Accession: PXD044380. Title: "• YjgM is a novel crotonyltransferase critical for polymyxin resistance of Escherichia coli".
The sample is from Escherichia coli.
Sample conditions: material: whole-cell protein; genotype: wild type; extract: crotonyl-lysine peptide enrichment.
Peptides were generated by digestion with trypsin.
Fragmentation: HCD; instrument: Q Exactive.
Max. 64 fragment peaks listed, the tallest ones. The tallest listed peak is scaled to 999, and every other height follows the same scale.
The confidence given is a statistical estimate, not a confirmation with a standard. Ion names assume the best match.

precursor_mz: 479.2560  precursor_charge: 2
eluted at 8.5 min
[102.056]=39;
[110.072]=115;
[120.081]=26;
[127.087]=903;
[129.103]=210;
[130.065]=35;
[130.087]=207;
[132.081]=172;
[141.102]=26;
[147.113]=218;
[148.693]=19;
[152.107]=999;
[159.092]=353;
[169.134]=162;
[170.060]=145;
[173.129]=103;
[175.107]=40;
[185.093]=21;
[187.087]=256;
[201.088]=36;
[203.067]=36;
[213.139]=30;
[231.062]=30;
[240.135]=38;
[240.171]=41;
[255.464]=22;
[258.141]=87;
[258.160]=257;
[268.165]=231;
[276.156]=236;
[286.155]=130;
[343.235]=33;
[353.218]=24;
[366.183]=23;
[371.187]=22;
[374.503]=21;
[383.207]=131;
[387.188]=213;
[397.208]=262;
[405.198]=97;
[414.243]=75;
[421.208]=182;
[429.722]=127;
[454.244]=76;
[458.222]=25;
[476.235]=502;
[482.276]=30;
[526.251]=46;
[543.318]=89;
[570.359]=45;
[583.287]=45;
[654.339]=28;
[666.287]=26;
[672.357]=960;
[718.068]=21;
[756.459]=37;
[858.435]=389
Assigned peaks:
- 147.11: y(1) +K
- 276.16: y(2) +E
- 405.20: y(3) +E
- 476.24: y(4) +A
- 672.36: y(5) +K[Crotonyl]
- 858.44: y(6) +W
- 429.72: y(6)++
- 286.16: b(2) +VW
- 482.28: b(3) +K[Crotonyl]
- 129.10: y(1)-H2O
- 130.09: y(1)-NH3
- 387.19: y(3)-H2O
- 458.22: y(4)-H2O
- 654.34: y(5)-H2O
- 421.21: y(6)-NH3++
- 258.16: a(2)
- 201.09: int(AE)
- 240.17: int(K[Crotonyl]A-CO)
- 268.17: int(K[Crotonyl]A)
- 383.21: int(WK[Crotonyl])
- 397.21: int(K[Crotonyl]AE)
- 454.24: int(WK[Crotonyl]A)
- 526.25: int(K[Crotonyl]AEE)
- 583.29: int(WK[Crotonyl]AE)
- 102.06: imm(E)
- 159.09: imm(W)
First choice: VWK[Crotonyl]AEEK
Chance of being right: 0.99
Monoisotopic mass: 956.4967 Da
Explained intensity: 58%
Backbone bonds with an ion: 6 of 6
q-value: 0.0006
Source protein: Ecotin (eco, Q8XE46)
Organism: Escherichia coli
Observed mass: 956.497 Da
Order not shown by the fragments: none